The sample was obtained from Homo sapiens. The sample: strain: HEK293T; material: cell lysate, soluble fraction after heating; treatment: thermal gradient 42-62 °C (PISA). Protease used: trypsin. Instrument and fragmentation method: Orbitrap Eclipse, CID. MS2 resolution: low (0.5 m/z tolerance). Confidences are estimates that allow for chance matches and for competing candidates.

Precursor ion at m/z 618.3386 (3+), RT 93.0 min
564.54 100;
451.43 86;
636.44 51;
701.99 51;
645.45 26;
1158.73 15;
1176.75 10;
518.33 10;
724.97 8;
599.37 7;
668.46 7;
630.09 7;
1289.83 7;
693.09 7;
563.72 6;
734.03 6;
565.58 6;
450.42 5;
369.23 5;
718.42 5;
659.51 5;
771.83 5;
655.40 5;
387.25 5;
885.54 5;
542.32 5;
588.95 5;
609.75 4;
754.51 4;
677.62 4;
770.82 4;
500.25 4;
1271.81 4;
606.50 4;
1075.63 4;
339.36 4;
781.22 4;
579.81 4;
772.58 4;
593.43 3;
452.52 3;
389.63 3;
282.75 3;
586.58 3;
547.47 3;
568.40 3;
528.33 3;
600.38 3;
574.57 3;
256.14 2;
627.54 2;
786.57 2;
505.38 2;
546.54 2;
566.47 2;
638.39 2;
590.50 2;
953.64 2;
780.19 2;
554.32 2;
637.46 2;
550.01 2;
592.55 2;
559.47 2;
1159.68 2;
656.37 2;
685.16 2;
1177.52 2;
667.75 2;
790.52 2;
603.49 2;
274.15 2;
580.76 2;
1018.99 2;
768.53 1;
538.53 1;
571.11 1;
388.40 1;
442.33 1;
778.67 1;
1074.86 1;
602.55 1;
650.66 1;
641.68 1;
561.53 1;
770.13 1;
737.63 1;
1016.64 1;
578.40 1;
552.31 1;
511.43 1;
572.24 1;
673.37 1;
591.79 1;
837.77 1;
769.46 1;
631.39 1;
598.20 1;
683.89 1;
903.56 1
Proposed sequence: DASLMVTNDGATILK(tmtpro)
Probability correct: 0.99
Modified residues: a TMTpro tag on K15
Chemical formula: C73[13C]7H138N18[15N]2O27S
Error: +0.2 ppm
Share of listed intensity explained: 72%
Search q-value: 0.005
Protein: T-complex protein 1 subunit beta (CCT2, P78371)
Protein positions: 58-72
Taxon: Homo sapiens
Observed mass: 1851.994 Da
Peak assignments: 256.14 [b3-H2O], 282.75 [y2 2+], 339.36 [y3 2+], 369.23 [b4-H2O], 387.25 [b4], 388.40 [b4 iso1], 451.43 [y1], 452.52 [y1 iso1], 518.33 [b5], 546.54 [y2-H2O], 547.47 [y2-NH3], 564.54 [y2], 565.58 [y2 iso1], 568.40 [y8 2+], 588.95 [b12 2+], 599.37 [b6-H2O], 600.38 [b6-H2O iso1], 636.44 [b13-H2O 2+], 645.45 [b13 2+], 668.46 [y10 2+], 677.62 [y3], 701.99 [b14 2+], 718.42 [b7], 724.97 [y11-H2O 2+], 734.03 [y11 2+], 1075.63 [b11], 1158.73 [b12-H2O], 1159.68 [b12-H2O iso1], 1176.75 [b12], 1289.83 [b13]